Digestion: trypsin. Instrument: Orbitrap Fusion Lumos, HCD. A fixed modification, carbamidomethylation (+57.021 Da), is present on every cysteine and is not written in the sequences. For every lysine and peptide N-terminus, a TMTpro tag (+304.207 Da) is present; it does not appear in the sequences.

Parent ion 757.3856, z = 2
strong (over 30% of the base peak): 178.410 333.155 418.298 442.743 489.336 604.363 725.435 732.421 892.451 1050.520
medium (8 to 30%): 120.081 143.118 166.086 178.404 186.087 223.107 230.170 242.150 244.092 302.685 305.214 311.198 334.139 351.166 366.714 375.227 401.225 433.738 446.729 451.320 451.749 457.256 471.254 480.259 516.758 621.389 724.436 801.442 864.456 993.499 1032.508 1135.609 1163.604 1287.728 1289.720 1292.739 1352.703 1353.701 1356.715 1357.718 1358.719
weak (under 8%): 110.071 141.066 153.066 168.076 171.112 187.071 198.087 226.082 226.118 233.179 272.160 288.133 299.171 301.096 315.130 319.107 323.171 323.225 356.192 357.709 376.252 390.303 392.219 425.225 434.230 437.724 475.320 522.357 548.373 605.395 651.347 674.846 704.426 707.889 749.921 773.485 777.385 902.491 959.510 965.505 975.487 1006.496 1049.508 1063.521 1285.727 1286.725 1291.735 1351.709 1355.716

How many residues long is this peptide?
A total of 11 residues.

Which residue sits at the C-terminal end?
Phenylalanine, written F.

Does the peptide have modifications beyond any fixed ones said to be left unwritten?
No modifications to list.

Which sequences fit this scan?
LADQCTGLQGF
ID confidence: 99%

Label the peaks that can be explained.
166.086 (y1 +F), 223.107 (y2 +G), 351.166 (y3 +Q), 418.298 (b1 +L), 489.336 (b2 +A), 604.363 (b3 +D), 732.421 (b4 +Q), 892.451 (b5 +C), 993.499 (b6 +T), 1050.520 (b7 +G), 1163.604 (b8 +L), 333.155 (y3-H2O), 334.139 (y3-NH3), 975.487 (b6-H2O), 1032.508 (b7-H2O), 390.303 (a1), 704.426 (a4), 864.456 (a5), 965.505 (a6), 1135.609 (a8), 272.160 (internal TGL), 299.171 (internal GLQ), 301.096 (internal CTG-H2O), 315.130 (internal ADQ), 319.107 (internal CTG), 356.192 (internal GLQG), 120.081 (Imm-F), 305.214 (whole tag)